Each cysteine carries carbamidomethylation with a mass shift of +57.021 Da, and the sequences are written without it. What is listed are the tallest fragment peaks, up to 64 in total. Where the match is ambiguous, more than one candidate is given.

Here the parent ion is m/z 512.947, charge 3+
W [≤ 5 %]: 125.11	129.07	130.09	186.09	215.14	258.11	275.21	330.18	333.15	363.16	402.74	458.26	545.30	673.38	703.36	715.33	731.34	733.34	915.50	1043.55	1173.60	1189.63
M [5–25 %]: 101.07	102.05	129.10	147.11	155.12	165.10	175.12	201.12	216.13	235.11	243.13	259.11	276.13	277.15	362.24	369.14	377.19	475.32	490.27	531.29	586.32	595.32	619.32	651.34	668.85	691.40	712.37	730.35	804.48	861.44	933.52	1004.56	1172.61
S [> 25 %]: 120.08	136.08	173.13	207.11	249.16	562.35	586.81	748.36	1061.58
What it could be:
1. LSFQGAELESISKK, probability 0.99
PTMs: none
Peak assignments: {"120.08": "imm F", "1061.58": "y(10)", "173.13": "a(2)", "586.81": "y(11)-NH3++", "562.35": "y(5)", "207.11": "SF-CO internal", "586.32": "y(11)-H2O++", "201.12": "b(2)", "691.40": "y(6)", "129.10": "y(1)-H2O", "101.07": "imm Q", "102.05": "imm E", "804.48": "y(7)", "933.52": "y(8)", "276.13": "FQ internal", "712.37": "y(13)++", "531.29": "y(10)++", "668.85": "y(12)++", "216.13": "SK internal", "362.24": "y(3)", "595.32": "y(11)++", "235.11": "SF internal", "147.11": "y(1)", "243.13": "EL internal", "1004.56": "y(9)", "1172.61": "y(11)-NH3", "475.32": "y(4)", "1189.63": "y(11)", "130.09": "y(1)-NH3", "215.14": "EL-CO internal", "673.38": "y(6)-H2O", "275.21": "y(2)", "330.18": "b(3)-H2O", "363.16": "SFQ internal", "186.09": "QG internal", "333.15": "FQG internal", "733.34": "b(7)", "402.74": "y(7)++", "715.33": "b(7)-H2O", "258.11": "GAE internal", "915.50": "y(8)-H2O", "129.07": "GA internal", "703.36": "y(13)-H2O++", "458.26": "y(8)-H2O++"}

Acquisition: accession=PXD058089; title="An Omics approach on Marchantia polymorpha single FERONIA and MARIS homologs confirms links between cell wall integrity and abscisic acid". The biological source of the sample is Marchantia polymorpha. Sample details: run type: fraction series; material: thallus with rhizoids; pooled conditions: Tak-1, Tak-2, Mpfer-1, Mpmri-1; extract: strong cation exchange fractionation; fraction: SCX fraction 8. The digest was prepared with trypsin. The measurements used Q Exactive Plus as the mass spectrometer and HCD for fragmentation.